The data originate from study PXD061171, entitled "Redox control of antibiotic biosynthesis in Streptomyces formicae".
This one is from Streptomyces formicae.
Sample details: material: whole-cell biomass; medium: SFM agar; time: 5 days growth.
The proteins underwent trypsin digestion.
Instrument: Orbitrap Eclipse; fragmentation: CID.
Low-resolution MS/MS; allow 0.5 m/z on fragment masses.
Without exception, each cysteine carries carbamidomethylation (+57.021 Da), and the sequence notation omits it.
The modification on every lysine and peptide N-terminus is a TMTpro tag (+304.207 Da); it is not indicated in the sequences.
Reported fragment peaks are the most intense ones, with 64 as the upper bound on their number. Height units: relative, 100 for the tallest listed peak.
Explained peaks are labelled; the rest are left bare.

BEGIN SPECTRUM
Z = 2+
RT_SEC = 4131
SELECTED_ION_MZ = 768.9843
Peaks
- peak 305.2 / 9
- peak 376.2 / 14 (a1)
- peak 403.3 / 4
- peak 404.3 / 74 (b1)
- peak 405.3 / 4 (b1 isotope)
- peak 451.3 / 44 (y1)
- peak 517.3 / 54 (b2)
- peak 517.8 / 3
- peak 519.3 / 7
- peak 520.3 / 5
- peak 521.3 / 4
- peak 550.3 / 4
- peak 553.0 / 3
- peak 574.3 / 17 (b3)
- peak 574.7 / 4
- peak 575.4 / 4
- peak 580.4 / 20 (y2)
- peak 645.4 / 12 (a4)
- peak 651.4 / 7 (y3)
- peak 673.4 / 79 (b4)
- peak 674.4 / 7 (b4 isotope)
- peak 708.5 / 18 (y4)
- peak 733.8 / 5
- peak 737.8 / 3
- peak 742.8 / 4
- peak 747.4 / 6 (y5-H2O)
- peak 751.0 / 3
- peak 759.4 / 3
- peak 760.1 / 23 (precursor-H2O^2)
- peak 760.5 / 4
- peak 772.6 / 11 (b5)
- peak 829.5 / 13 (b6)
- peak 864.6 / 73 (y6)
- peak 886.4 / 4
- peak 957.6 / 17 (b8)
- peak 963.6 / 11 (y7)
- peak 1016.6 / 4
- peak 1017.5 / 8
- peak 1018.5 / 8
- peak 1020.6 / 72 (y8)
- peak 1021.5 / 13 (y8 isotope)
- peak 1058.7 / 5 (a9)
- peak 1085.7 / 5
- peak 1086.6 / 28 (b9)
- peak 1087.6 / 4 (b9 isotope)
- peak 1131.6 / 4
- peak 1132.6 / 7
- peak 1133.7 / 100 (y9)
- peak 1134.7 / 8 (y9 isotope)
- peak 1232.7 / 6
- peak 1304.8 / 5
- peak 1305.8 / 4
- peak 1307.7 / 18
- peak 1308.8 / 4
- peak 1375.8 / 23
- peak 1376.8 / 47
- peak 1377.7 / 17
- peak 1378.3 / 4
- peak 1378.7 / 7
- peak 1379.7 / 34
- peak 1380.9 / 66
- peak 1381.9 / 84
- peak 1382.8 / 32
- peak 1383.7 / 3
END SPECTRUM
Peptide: VIGVVGGAEK
Confidence: 0.99
Chemical formula: C57[13C]14H123N13[15N]4O19
Calculated mass: 1535.9532 Da
Backbone bonds with an ion: 9 of 9
Protein match: Putative oxidoreductase (KY5_0788c, A0A291Q2T8)
Residues: 160-169